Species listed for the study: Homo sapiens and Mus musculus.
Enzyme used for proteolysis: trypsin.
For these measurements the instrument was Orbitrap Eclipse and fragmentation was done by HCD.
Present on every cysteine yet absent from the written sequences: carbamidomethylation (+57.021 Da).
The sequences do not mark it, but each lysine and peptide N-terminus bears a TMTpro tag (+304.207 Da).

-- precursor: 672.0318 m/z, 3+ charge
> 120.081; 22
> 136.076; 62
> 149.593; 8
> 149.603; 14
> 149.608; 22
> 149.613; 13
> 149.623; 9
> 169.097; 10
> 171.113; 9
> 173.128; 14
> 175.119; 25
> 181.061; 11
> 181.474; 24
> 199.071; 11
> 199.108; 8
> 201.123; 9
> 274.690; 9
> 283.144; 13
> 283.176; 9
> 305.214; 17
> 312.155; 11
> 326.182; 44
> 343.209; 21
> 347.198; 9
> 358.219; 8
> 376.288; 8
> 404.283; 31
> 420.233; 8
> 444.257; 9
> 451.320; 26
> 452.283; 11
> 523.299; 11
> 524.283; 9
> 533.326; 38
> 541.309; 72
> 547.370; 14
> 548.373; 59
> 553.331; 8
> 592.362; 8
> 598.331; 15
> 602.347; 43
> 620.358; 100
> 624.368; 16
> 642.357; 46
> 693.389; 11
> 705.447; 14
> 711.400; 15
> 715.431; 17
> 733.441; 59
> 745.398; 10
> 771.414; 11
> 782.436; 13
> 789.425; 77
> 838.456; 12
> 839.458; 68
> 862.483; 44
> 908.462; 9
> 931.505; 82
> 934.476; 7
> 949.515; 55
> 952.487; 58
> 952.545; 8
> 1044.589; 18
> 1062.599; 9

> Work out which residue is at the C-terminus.
R (arginine).

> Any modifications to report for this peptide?
None to report.

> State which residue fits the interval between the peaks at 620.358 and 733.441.
Subtraction gives 113.083, which matches the residue mass of leucine or isoleucine (L/I) (113.084).

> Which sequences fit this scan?
#1 VESLESLYFTPTPAR | 0.99

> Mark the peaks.
175.119 -> y1 +R, 343.209 -> y3 +PA, 444.257 -> y4 +T, 541.309 -> y5 +P, 642.357 -> y6 +T, 789.425 -> y7 +F, 952.487 -> y8 +Y, 404.283 -> b1 +V, 533.326 -> b2 +E, 620.358 -> b3 +S, 733.441 -> b4 +L, 862.483 -> b5 +E, 949.515 -> b6 +S, 1062.599 -> b7 +L, 326.182 -> y3-NH3, 523.299 -> y5-H2O, 524.283 -> y5-NH3, 771.414 -> y7-H2O, 934.476 -> y8-H2O, 602.347 -> b3-H2O, 715.431 -> b4-H2O, 931.505 -> b6-H2O, 1044.589 -> b7-H2O, 376.288 -> a1, 592.362 -> a3, 705.447 -> a4, 169.097 -> PA internal, 171.113 -> TP-CO internal, 173.128 -> SL-CO internal, 199.108 -> TP internal, 201.123 -> SL internal, 120.081 -> Imm-F, 136.076 -> Imm-Y, 305.214 -> whole tag